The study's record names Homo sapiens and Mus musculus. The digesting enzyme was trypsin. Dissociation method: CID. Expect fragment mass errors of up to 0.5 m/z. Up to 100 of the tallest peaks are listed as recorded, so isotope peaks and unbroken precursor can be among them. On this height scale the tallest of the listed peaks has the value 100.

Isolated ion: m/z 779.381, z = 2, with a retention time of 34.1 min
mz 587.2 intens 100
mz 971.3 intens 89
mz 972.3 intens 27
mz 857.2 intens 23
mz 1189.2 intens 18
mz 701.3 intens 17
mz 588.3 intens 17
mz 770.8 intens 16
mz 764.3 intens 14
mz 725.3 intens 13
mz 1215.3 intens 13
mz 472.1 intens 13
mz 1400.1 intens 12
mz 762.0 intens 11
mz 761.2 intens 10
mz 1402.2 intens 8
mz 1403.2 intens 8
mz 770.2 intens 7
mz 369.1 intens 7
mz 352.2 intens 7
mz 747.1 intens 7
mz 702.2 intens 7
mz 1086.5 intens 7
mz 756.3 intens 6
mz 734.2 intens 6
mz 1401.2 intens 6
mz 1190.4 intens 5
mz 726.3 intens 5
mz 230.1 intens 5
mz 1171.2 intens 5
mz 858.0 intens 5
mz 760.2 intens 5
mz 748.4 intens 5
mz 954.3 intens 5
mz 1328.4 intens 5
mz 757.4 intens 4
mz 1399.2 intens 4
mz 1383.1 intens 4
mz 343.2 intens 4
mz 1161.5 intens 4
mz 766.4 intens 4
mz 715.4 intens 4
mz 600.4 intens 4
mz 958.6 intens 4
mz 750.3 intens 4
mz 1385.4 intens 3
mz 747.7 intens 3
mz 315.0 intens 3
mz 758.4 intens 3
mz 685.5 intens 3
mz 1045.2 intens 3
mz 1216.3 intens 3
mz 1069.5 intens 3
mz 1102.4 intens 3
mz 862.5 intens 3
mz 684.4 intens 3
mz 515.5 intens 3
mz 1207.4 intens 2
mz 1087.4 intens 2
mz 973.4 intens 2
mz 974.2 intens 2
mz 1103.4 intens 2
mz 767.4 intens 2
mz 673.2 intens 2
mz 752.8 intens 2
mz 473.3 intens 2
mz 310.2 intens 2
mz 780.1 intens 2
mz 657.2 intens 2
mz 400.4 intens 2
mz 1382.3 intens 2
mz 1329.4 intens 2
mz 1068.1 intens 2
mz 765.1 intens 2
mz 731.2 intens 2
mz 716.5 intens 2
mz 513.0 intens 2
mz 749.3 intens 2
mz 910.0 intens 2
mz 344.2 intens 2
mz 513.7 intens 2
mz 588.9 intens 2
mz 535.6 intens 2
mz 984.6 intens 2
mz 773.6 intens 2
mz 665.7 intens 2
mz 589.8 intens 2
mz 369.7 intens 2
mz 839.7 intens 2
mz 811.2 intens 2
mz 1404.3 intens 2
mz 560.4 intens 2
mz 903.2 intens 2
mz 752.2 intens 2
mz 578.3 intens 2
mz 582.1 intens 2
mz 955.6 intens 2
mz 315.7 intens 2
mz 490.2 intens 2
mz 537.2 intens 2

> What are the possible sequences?
(tmt)-LEDNPC(cam)SGSPPR
Match probability: 0.99

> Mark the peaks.
* 343.2 = b1
* 369.1 = y3
* 472.1 = b2
* 473.3 = b2 isotope
* 587.2 = b3
* 588.3 = b3 isotope
* 673.2 = a4
* 701.3 = b4
* 702.2 = b4 isotope
* 760.2 = y7
* 857.2 = y8
* 858.0 = y8 isotope
* 954.3 = y9-NH3
* 971.3 = y9
* 972.3 = y9 isotope
* 1102.4 = b8
* 1103.4 = b8 isotope
* 1189.2 = b9
* 1190.4 = b9 isotope
* 1215.3 = y11
* 1216.3 = y11 isotope

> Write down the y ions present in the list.
y3, y7, y8, y9 and y11.

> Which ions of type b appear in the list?
b1, b2, b3, b4, b8 and b9.

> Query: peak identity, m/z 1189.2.
m/z 1189.2 is assigned as b9, that is, the first 9 residues (LEDNPCSGS), charge 1+.